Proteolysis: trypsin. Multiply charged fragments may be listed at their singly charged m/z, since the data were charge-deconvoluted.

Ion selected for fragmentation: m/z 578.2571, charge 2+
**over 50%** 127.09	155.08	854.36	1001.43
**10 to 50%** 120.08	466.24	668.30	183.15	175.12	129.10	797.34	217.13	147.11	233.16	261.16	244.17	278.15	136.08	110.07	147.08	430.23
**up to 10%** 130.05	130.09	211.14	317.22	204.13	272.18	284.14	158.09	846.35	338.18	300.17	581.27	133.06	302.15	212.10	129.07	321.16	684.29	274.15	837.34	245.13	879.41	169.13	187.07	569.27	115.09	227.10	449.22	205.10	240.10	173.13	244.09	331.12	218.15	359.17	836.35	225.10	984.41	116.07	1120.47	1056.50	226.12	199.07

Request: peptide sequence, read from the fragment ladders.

For the precursor at m/z 578.2571 in charge state 2+, the neutral mass is 1154.500 Da.

y series, read from the C-terminus, beginning at water plus a proton (19.018):
y1 175.12: +156.10 = R
y2 338.18: +163.06 = Y
y3 466.24: +128.06 = Q
y4 581.27: +115.03 = D
y5 668.30: +87.03 = S
y6 797.34: +129.04 = E
y7 854.36: +57.02 = G
y8 1001.43: +147.07 = F
Between the last y ion and the whole peptide (MH+): 154.08 = a gap that may be G + P (this step gives no order)

From a start of one proton (1.007), the b ions read from the N-terminal end:
b2 155.08: +154.07 = a gap that may be G + P (this step gives no order)
b3 302.15: +147.07 = F
b4 359.17: +57.02 = G

What the steps support is <154.07>FGESDQYR; they leave the rest open.

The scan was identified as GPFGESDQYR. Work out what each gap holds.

Gap 154.07 -> GP (154.074)
Calculated mass 1154.499 Da; observed 1154.500 Da.

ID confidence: 99%
Fragment annotation: 120.08 is F immonium; 127.09 is a2; 136.08 is Y immonium; 155.08 is b2; 158.09 is y1-NH3; 175.12 is y1; 187.07 is int GE; 205.10 is int FG; 217.13 is int PF-CO; 244.09 is int DQ; 245.13 is int PF; 274.15 is a3; 284.14 is b3-H2O; 302.15 is b3; 321.16 is y2-NH3; 331.12 is int SDQ; 338.18 is y2; 359.17 is b4; 449.22 is y3-NH3; 466.24 is y3; 581.27 is y4; 668.30 is y5; 797.34 is y6; 836.35 is y7-H2O; 837.34 is y7-NH3; 854.36 is y7; 984.41 is y8-NH3; 1001.43 is y8